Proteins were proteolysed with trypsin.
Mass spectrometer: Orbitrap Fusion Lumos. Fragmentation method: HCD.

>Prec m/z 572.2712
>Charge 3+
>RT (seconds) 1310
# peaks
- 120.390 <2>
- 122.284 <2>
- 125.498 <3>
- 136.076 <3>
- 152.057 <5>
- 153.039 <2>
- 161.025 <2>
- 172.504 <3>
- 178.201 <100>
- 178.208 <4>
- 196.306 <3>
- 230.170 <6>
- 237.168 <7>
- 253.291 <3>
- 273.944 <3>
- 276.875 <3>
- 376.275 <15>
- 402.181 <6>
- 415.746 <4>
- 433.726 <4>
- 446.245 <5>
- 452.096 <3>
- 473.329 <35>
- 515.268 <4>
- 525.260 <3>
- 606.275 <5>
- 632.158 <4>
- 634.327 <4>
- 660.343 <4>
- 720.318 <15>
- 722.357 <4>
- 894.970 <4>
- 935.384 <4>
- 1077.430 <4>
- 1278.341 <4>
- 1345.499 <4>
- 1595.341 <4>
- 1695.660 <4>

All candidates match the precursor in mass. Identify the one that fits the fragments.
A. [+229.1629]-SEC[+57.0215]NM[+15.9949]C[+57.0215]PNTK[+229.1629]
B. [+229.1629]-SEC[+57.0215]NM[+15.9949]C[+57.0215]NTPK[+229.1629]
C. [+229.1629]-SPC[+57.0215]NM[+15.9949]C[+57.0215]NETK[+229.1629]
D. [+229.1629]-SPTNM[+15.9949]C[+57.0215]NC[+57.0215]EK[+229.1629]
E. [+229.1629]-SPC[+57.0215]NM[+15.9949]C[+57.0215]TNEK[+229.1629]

B fits best.

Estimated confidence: firm
What each peak is:
intact tag 230.170
y2++ 237.168
y1+ 376.275
b2+ 446.245
y2+ 473.329
b3+ 606.275
b4+ 720.318
b7-CH4SO+ 1077.430